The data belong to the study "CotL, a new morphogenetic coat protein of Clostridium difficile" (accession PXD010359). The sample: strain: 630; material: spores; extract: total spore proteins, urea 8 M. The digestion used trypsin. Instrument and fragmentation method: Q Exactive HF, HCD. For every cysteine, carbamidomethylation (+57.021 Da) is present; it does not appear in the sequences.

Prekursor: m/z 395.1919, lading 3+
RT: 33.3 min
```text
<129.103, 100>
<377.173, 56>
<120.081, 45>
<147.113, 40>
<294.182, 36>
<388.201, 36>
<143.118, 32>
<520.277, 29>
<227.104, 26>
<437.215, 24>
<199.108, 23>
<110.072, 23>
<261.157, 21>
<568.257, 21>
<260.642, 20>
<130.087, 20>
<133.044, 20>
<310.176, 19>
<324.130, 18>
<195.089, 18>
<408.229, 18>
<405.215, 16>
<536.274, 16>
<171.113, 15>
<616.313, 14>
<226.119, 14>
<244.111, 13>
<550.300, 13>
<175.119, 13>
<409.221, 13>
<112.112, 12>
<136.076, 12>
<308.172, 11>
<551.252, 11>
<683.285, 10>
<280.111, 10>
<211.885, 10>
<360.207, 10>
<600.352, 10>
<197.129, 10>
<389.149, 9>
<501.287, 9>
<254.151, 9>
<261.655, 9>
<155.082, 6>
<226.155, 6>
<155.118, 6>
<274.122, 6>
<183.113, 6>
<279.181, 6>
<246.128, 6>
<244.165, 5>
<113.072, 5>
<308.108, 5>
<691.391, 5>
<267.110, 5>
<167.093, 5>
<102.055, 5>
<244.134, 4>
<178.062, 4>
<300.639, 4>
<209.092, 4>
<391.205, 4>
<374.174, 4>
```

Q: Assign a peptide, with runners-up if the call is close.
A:
  KVCLDCFNK	almost certain, 99%

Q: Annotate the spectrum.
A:
- 129.103: y1-H2O
- 120.081: Imm-F
- 147.113: y1
- 388.201: b3
- 261.157: y2
- 568.257: y4
- 130.087: y1-NH3
- 133.044: Imm-C(cam)
- 408.229: y3
- 616.313: b5
- 683.285: y5
- 360.207: a3
- 389.149: internal CLD
- 501.287: b4

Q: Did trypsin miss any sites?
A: 1, on the C-terminal side of K1.

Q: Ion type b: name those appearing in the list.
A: b3, b4 and b5.

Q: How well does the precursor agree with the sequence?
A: m/z (calc) = 395.1915; error = +1.1 ppm.